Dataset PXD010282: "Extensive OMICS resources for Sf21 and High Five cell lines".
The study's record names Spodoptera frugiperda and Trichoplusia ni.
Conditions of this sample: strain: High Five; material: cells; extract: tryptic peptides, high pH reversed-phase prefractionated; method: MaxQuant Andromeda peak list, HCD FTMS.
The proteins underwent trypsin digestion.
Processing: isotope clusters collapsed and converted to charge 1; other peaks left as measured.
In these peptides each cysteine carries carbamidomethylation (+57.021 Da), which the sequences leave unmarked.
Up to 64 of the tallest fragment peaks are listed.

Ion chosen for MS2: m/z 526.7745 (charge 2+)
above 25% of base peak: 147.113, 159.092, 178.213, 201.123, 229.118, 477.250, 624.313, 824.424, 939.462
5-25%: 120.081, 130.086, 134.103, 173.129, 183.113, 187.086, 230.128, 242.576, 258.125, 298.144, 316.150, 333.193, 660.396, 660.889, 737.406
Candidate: LDSLFGSWK
Est. probability: 99%
Formula: C50H73N11O14
Calculated monoisotopic mass: 1051.5338 Da
Protein match: 60S ribosomal protein L4 (LOC113508986, A0A7E5X5U8)
Species: Trichoplusia ni
Measured neutral mass: 1051.534 Da
What each peak is: immonium F = 120.081; y1-NH3+ = 130.086; y1+ = 147.113; immonium W = 159.092; a2+ = 201.123; b2+ = 229.118; b3-H2O+ = 298.144; b3+ = 316.150; y2+ = 333.193; y4+ = 477.250; y5+ = 624.313; y6+ = 737.406; y7+ = 824.424; y8+ = 939.462